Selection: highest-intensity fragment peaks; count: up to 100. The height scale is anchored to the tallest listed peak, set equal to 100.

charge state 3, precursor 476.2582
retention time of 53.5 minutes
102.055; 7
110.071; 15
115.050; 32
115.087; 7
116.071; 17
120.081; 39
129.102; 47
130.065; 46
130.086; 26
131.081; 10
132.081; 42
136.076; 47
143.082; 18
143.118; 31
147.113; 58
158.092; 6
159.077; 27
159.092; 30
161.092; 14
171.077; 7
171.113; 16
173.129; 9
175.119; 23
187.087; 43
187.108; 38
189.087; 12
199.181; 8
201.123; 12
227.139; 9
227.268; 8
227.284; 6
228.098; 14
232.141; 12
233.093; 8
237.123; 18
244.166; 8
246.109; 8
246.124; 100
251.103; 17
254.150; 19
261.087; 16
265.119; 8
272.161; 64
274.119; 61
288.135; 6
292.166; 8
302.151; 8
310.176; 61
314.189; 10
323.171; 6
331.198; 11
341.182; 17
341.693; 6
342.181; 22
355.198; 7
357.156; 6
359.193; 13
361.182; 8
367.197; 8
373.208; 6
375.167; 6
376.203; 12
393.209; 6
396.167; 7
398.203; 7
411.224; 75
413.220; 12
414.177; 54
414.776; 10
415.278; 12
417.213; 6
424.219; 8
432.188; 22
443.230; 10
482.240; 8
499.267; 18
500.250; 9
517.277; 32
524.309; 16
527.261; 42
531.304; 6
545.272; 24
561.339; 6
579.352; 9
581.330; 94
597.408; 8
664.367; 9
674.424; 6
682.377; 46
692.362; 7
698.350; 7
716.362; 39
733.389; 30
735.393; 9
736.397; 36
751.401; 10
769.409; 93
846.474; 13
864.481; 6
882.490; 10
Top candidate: SWTGLISTGITYK
Confidence in the match: 99%
PTMs: none; Backbone bonds with an ion: 11 of 12; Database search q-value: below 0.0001; Measured neutral mass: 1425.753 Da
Fragment matches: 129.102 [y1-H2O] | 130.086 [y1-NH3] | 131.081 [internal TG-CO] | 136.076 [imm Y] | 143.118 [internal GL-CO] | 147.113 [y1] | 159.077 [internal TG] | 159.092 [imm W] | 161.092 [internal ST-CO] | 171.077 [internal ST-H2O] | 171.113 [internal GL] | 173.129 [internal IS-CO] | 189.087 [internal ST] | 201.123 [internal IS] | 228.098 [internal STG-H2O] | 237.123 [internal TY-CO] | 246.109 [internal STG] | 246.124 [a2] | 254.150 [internal TGL-H2O] | 265.119 [internal TY] | 272.161 [internal TGL] | 274.119 [b2] | 288.135 [internal WT] | 292.166 [y2-H2O] | 310.176 [y2] | 341.693 [y6²⁺] | 357.156 [b3-H2O] | 359.193 [internal ISTG] | 373.208 [internal TGIT] | 375.167 [b3] | 376.203 [y7-H2O²⁺] | 393.209 [y3-H2O] | 411.224 [y3] | 414.177 [b4-H2O] | 432.188 [b4] | 517.277 [a5] | 524.309 [y4] | 527.261 [b5-H2O] | 545.272 [b5] | 581.330 [y5] | 664.367 [y6-H2O] | 682.377 [y6] | 751.401 [y7-H2O] | 769.409 [y7] | 864.481 [y8-H2O] | 882.490 [y8]

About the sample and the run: The digest was prepared with trypsin. Ion dissociation was performed by HCD.